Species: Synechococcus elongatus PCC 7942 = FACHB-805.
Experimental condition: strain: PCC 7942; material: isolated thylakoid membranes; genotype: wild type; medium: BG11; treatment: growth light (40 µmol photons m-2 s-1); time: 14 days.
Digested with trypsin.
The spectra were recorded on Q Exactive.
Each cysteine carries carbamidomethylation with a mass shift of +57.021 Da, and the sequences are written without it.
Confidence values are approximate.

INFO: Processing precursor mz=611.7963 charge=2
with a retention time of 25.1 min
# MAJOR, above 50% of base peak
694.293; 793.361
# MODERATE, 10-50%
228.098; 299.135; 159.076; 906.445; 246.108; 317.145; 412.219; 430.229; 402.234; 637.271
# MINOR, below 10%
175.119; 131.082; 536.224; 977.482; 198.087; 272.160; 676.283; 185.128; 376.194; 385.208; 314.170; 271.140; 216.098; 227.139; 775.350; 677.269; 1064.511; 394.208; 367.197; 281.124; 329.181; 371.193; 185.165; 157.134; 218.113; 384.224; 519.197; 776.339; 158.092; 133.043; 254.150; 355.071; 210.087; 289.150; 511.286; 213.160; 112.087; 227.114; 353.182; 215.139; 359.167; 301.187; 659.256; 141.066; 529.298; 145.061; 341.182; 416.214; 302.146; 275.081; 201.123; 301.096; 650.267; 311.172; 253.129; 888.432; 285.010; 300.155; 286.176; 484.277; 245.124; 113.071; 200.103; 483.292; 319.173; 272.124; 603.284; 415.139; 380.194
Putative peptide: TGSALVGTCGGSR
Estimated confidence: confident
Alternative assignments: none
Mods: only the fixed ones
Molecular formula: C47H83N17O19S
Monoisotopic mass: 1221.5772 Da
Precursor error: +0.7 ppm
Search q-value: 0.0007
Source protein: Phycobilisome rod linker polypeptide (Synpcc7942_1049, Q31PE0)
Organism: Synechococcus elongatus
Observed mass: 1221.578 Da
Cleavage: one end was not made by the enzyme
Ions assigned:
- y1, 175.119
- y3, 319.173
- y4, 376.194
- y5, 536.224
- y6, 637.271
- y7, 694.293
- y8, 793.361
- y9, 906.445
- y10, 977.482
- y11, 1064.511
- b2, 159.076
- b3, 246.108
- b4, 317.145
- b5, 430.229
- b6, 529.298
- y1-NH3, 158.092
- y2-NH3, 245.124
- y3-NH3, 302.146
- y4-NH3, 359.167
- y5-NH3, 519.197
- y7-H2O, 676.283
- y7-NH3, 677.269
- y8-H2O, 775.350
- y8-NH3, 776.339
- y9-H2O, 888.432
- b2-H2O, 141.066
- b3-H2O, 228.098
- b4-H2O, 299.135
- b5-H2O, 412.219
- b6-H2O, 511.286
- a2, 131.082
- a3, 218.113
- a4, 289.150
- a5, 402.234
- p-NH3²⁺, 603.284
- internal-GS, 145.061
- internal-AL-CO, 157.134
- internal-AL, 185.128
- internal-LV-CO, 185.165
- internal-GSA-H2O, 198.087
- internal-LV, 213.160
- internal-GSA, 216.098
- internal-SAL-H2O, 254.150
- internal-SAL, 272.160
- internal-CGG, 275.081
- internal-GSAL, 329.181
- Imm-R-NH3, 112.087
- Imm-C(cam), 133.043